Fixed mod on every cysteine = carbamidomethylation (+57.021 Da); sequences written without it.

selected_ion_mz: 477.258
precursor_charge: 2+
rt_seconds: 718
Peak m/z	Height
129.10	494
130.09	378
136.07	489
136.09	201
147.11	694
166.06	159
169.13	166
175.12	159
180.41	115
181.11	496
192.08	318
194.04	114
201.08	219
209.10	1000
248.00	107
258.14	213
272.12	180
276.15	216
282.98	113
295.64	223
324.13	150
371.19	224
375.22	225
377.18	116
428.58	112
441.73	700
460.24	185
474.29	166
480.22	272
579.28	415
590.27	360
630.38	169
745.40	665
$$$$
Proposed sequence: AHDGVVVEK
ID confidence: very high
Modified residues: none
Theoretical neutral mass: 952.4978 Da
Explained intensity: 66%
Bonds covered: 7 of 8
Stretches of unproven order: G4-V5
Matched peaks:
129.10: y1-H2O
130.09: y1-NH3
147.11: y1
181.11: a2
209.10: b2
258.14: y2-H2O
272.12: int. DGV
276.15: y2
324.13: b3
375.22: y3
441.73: y8(2+)
474.29: y4
480.22: b5
579.28: b6
630.38: y6
745.40: y7

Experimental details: The sample was digested using trypsin. Instrument and fragmentation method: Orbitrap Exploris 480, HCD.